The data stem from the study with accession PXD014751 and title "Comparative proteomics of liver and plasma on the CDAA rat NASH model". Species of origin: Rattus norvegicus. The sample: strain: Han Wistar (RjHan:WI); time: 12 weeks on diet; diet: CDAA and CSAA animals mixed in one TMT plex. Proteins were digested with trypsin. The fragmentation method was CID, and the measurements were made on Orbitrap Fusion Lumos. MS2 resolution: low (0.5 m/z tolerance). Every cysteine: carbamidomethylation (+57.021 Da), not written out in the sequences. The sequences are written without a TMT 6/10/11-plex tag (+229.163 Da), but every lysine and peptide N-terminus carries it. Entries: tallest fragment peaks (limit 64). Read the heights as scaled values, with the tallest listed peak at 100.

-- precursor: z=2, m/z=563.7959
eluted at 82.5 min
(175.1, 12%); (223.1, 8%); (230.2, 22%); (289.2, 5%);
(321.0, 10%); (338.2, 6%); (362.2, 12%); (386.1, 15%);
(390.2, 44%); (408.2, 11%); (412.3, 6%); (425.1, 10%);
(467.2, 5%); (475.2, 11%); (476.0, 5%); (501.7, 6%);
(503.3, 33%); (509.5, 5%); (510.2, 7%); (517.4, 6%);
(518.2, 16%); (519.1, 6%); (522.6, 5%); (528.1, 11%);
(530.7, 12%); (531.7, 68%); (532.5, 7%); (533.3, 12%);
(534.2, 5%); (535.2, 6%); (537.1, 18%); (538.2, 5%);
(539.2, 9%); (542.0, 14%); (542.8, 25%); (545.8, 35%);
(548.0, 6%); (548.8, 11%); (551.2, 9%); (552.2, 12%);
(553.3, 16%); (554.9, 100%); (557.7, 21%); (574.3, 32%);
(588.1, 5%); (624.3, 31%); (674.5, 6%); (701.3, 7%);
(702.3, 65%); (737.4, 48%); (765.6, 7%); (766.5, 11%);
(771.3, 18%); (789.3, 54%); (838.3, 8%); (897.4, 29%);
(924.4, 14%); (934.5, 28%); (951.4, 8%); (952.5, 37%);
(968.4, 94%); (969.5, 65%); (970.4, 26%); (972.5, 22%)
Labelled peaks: 175.1 y1, 321.0 y2-NH3, 338.2 y2, 362.2 a1, 390.2 b1, 408.2 y3-NH3, 425.1 y3, 475.2 a2, 503.3 b2, 535.2 y4-H2O, 553.3 y4, 554.9 precursor-H2O++, 574.3 b3, 624.3 y5, 702.3 b4, 737.4 y6, 771.3 b5-H2O, 789.3 b5, 924.4 a6, 934.5 b6-H2O, 952.5 b6
Matches:
#1 CIAQSYR (0.99)
PTMs: only the fixed ones
Calculated monoisotopic mass: 1125.5804 Da
Error: -2.8 ppm
Bond coverage: 6 of 6
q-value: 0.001
Measured neutral mass: 1125.577 Da